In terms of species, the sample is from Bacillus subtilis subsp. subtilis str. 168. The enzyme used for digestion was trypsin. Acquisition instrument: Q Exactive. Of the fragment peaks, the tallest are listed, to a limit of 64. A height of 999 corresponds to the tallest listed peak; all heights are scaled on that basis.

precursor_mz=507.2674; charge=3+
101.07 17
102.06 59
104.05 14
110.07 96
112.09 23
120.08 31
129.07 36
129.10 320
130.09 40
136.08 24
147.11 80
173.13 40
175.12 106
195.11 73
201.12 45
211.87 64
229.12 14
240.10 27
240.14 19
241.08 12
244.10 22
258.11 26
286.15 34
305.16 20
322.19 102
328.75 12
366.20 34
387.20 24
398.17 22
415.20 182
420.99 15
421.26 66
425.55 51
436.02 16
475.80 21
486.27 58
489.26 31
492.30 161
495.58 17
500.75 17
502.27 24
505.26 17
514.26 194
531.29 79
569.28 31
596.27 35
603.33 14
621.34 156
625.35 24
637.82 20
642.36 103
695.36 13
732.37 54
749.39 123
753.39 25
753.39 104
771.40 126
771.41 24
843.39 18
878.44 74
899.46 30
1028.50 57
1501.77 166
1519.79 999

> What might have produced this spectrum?
REEVKEQEAVFR
Chance of being right: 0.99

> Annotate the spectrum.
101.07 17 immonium Q
102.06 59 immonium E
104.05 14 ?
110.07 96 ?
112.09 23 immonium R-NH3
120.08 31 immonium F
129.07 36 ?
129.10 320 ?
130.09 40 ?
136.08 24 ?
147.11 80 ?
173.13 40 ?
175.12 106 y1
195.11 73 ?
201.12 45 ?
211.87 64 ?
229.12 14 ?
240.10 27 ?
240.14 19 ?
241.08 12 ?
244.10 22 ?
258.11 26 ?
286.15 34 b2
305.16 20 y2-NH3
322.19 102 y2
328.75 12 ?
366.20 34 y6-H2O^2+
387.20 24 a3
398.17 22 b3-NH3
415.20 182 b3
420.99 15 ?
421.26 66 y3
425.55 51 ?
436.02 16 ?
475.80 21 ?
486.27 58 a4
489.26 31 ?
492.30 161 y4
495.58 17 ?
500.75 17 ?
502.27 24 ?
505.26 17 ?
514.26 194 b4
531.29 79 ?
569.28 31 ?
596.27 35 ?
603.33 14 y5-H2O
621.34 156 y5
625.35 24 ?
637.82 20 ?
642.36 103 b5
695.36 13 ?
732.37 54 y6-NH3
749.39 123 y6
753.39 25 b6-H2O
753.39 104 ?
771.40 126 b6
771.41 24 ?
843.39 18 ?
878.44 74 y7
899.46 30 b7
1028.50 57 b8
1501.77 166 ?
1519.79 999 precursor

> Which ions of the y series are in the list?
y1, y2, y3, y4, y5, y6 and y7.